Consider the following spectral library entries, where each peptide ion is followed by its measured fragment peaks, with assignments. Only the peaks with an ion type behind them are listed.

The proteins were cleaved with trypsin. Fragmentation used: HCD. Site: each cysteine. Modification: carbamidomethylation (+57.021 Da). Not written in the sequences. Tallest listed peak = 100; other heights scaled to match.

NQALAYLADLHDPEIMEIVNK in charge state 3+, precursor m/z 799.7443
BEGIN PEAKS
147.11 : 8 y1
185.13 : 10 internal AL
226.08 : 52 b2-NH3
235.11 : 8 internal AY
243.11 : 100 b2
253.09 : 11 internal HD
256.17 : 11 internal ALA
261.09 : 9 internal ME
261.16 : 44 y2
297.12 : 31 b3-NH3
314.15 : 83 b3
348.19 : 16 internal LAY
360.22 : 27 y3
366.18 : 11 internal DLH
419.23 : 8 internal ALAY
427.23 : 12 b4
463.22 : 10 internal YLAD
473.31 : 13 y4
600.27 : 11 internal PEIME
602.36 : 9 y5
662.83 : 9 y11^2+
713.36 : 13 internal PEIMEI
719.38 : 7 y12^2+
733.39 : 11 y6
812.41 : 11 y14^2+
868.95 : 9 y15^2+
869.45 : 13 y15^2+ isotope
950.48 : 15 y16^2+
986.00 : 18 y17^2+
1042.54 : 12 y18^2+
1072.57 : 52 y9
1078.06 : 11 y19^2+
1078.56 : 20 y19^2+ isotope
1187.60 : 28 y10
1324.66 : 22 y11
1552.76 : 9 y13
END PEAKS
Assignment confidence: confident

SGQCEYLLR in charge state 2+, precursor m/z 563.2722
BEGIN PEAKS
145.06 : 20 b2
175.12 : 35 y1
273.12 : 14 b3
288.20 : 12 y2
401.29 : 22 y3
482.24 : 24 y7-H2O^2+
693.39 : 38 y5
853.42 : 100 y6
964.45 : 10 y7-NH3
END PEAKS
Assignment confidence: confident

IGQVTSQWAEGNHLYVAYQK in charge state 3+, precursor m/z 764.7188
BEGIN PEAKS
147.11 : 15 y1
159.09 : 8 immonium W
171.11 : 23 b2
183.11 : 15 internal VT-H2O
186.09 : 40 internal GQ
200.14 : 15 internal QV-CO
201.12 : 9 internal VT
216.10 : 21 internal SQ
228.13 : 9 internal QV
257.16 : 21 y2-H2O
258.15 : 25 y2-NH3
271.18 : 14 a3
275.17 : 21 y2
285.16 : 7 internal GQV
292.13 : 8 internal YQ
299.17 : 100 b3
365.19 : 7 internal NHL
398.24 : 15 b4
438.24 : 27 y3
509.27 : 47 y4
608.34 : 16 y5
652.31 : 6 y11-H2O^2+
661.33 : 6 y11^2+
696.33 : 6 b13-NH3^2+
696.85 : 20 y12^2+
771.41 : 32 y6
781.37 : 6 y13-NH3^2+
789.88 : 27 y13^2+
845.41 : 21 y14-NH3^2+
897.43 : 16 y15^2+
897.94 : 23 y15^2+ isotope
939.44 : 9 y16-NH3^2+
947.95 : 31 y16^2+
948.46 : 45 y16^2+ isotope
997.50 : 8 y17^2+
1021.54 : 7 y8
1090.04 : 9 y19^2+
1090.54 : 15 y19^2+ isotope
1192.61 : 25 y10
1304.62 : 6 y11-NH3
1321.65 : 36 y11
1392.68 : 40 y12
1578.78 : 18 y13
END PEAKS
Assignment confidence: confident